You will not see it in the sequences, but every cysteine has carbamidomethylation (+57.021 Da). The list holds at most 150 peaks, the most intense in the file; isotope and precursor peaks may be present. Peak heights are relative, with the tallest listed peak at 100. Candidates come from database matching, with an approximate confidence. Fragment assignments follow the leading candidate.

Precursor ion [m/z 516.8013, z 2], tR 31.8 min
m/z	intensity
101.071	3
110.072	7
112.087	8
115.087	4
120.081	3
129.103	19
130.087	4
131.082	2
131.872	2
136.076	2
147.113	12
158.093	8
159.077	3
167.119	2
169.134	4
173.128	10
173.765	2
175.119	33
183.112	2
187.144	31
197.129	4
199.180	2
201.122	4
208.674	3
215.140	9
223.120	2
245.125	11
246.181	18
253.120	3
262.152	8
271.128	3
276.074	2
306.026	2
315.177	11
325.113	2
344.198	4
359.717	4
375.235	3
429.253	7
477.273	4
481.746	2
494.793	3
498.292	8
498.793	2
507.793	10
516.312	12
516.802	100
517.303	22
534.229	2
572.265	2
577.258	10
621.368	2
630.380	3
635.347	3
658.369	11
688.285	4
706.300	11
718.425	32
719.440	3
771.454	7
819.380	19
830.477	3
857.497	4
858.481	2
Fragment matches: y1+ +R (175.119), y2+ +S (262.152), y3+ +I (375.235), y5+ +FV (621.368), y6+ +P (718.425), y6++ (359.717), b2+ +GT (159.077), b3+ +R (315.177), b6+ +PFV (658.369), b7+ +I (771.454), b8+ +S (858.481), y1-NH3+ (158.093), y2-NH3+ (245.125), y7-NH3+ (857.497), y7-NH3++ (429.253), a2+ (131.082), p-H2O++ (507.793), p++ (516.802), int(PFV) (344.198), imm R-NH3 (112.087), imm F (120.081), p++ M+1 (517.303)
ID: GTRPFVISR (confidence 0.99)
Share of listed intensity explained: 54%; Backbone bonds with an ion: 6 of 8; From protein: Lysosomal alpha-glucosidase (GAA, P10253); Location: 592-600

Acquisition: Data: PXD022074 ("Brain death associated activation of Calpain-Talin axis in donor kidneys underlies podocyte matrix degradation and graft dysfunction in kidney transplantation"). This sample is of Homo sapiens origin. Recorded for this sample: run type: fraction series; material: kidney cortex biopsy, pooled; fraction: gel slice 09. Peptides were produced with trypsin as the protease. Mass spectrometer used: Q Exactive HF.